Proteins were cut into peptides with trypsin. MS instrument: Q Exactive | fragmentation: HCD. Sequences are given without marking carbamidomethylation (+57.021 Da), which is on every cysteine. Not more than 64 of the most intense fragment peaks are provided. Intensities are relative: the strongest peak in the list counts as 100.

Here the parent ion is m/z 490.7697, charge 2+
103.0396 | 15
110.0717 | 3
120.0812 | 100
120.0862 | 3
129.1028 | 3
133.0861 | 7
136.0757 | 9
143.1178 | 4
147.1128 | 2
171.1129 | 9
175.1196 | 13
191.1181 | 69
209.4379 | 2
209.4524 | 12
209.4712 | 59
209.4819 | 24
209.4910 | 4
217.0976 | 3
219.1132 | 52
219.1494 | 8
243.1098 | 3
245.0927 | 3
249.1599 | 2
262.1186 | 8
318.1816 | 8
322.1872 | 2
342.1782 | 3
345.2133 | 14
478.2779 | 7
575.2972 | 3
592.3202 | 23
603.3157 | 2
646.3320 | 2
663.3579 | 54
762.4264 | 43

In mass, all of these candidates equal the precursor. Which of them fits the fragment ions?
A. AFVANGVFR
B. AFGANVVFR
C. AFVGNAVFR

Choice A (AFVANGVFR). The b and y ions that match come to 8 for A, 4 for B and 6 for C.

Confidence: very high
Marked peaks: 120.0812 imm. F, 143.1178 internal-VA-CO, 171.1129 internal-VA, 175.1196 y1+, 191.1181 a2+, 219.1132 b2+, 243.1098 internal-ANG, 318.1816 b3+, 322.1872 y2+, 342.1782 internal-VANG, 478.2779 y4+, 575.2972 y5-NH3+, 592.3202 y5+, 646.3320 y6-NH3+, 663.3579 y6+, 762.4264 y7+